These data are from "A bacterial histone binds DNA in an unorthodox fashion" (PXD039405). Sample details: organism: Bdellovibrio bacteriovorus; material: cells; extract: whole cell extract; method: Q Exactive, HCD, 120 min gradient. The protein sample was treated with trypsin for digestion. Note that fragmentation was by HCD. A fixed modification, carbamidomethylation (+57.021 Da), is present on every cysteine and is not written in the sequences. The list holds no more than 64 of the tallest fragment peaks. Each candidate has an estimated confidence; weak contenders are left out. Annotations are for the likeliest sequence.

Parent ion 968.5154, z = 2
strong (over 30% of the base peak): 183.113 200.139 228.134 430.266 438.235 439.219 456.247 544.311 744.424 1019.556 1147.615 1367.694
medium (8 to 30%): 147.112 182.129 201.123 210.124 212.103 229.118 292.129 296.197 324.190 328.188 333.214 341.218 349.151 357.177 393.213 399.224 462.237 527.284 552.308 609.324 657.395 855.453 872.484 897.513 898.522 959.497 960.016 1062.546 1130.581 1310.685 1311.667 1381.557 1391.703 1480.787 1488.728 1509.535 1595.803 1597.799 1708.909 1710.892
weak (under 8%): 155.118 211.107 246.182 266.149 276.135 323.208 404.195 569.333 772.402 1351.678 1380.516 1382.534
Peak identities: 430.266 is y4 | 1367.694 is y12 | 200.139 is a2 | 544.311 is y5 | 228.134 is b2 | 439.219 is b4-NH3 | 183.113 is SI-H2O internal | 1019.556 is y9 | 438.235 is b4-H2O | 744.424 is y7 | 1147.615 is y10 | 456.247 is b4 | 229.118 is LD internal | 609.324 is b6-NH3 | 1480.787 is y13 | 324.190 is b3-NH3 | 1595.803 is y14 | 872.484 is y8 | 1708.909 is y15 | 1310.685 is y11 | 341.218 is b3 | 201.123 is SI internal | 959.497 is precursor-H2O++ | 552.308 is b5-NH3 | 657.395 is y6 | 210.124 is b2-H2O | 527.284 is y5-NH3 | 1130.581 is y10-NH3 | 147.112 is y1 | 855.453 is y8-NH3 | 212.103 is NP internal | 292.129 is YQ internal | 333.214 is y3 | 328.188 is VLD internal | 349.151 is GYQ internal | 399.224 is LDLG internal | 462.237 is LGYQ internal | 246.182 is y2 | 276.135 is QF internal | 404.195 is QFQ internal | 323.208 is b3-H2O | 211.107 is b2-NH3 | 569.333 is b5
First choice: QVLDLGYQFQSINPSVK (confidence 99%)
Modifications: none
Elemental formula: C88H138N22O27
Monoisotopic mass: 1935.0102 Da
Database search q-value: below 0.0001
Species: Bdellovibrio bacteriovorus
Measured neutral mass: 1935.016 Da
Order not shown by the fragments: Q1-V2